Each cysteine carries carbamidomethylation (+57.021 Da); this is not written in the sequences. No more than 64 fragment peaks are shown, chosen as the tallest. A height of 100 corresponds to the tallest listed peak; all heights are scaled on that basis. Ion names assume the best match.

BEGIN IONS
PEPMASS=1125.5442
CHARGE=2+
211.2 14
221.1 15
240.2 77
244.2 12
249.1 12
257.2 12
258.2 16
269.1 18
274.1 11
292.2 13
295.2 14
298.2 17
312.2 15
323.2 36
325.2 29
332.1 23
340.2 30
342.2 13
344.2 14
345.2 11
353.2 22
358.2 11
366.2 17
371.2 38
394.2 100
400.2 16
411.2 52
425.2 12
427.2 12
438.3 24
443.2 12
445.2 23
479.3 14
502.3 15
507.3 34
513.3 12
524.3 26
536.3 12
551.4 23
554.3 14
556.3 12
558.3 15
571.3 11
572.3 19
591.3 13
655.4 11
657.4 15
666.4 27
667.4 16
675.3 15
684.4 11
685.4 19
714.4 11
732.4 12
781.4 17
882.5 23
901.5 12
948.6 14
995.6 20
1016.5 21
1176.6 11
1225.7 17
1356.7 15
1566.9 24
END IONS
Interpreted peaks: 438.3 = y3 +YQK | 551.4 = y4 +L | 666.4 = y5 +D | 882.5 = y7 +TD | 995.6 = y8 +L | 1225.7 = y10 +TE | 1356.7 = y11 +M | 1566.9 = y13 +PL | 269.1 = b3 +GNP | 340.2 = b4 +A | 411.2 = b5 +A | 524.3 = b6 +I | 684.4 = b7 +C | 257.2 = y2-H2O | 258.2 = y2-NH3 | 323.2 = b4-NH3 | 394.2 = b5-NH3 | 507.3 = b6-NH3 | 312.2 = a4 | 781.4 = y6 or b8
Match: GNPAAICPLMTELTDDLYQK (99%)
PTMs: only the fixed ones
Theoretical neutral mass: 2249.0708 Da
Precursor error: +1.4 ppm
Intensity explained: 42%
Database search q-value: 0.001
Observed mass: 2249.074 Da
Order not fixed by the main ion series: G1-P3, P8-L9, T11-E12, T14-D15, Y18-K20

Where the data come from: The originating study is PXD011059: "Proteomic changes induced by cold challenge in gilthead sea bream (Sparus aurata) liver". In terms of species, the sample is from Sparus aurata. Sample conditions: material: liver (pool of three fish); time: t0 (start, 18 °C); medium: experimental feed formulation; setting: recirculating aquaculture system tanks; extract: urea/thiourea/CHAPS protein extract, filter-aided tryptic digest. Proteolytic enzyme: trypsin. Instrument of acquisition: Q-Tof Ultima. Fragments were measured at unit resolution, so match them within 0.5 m/z.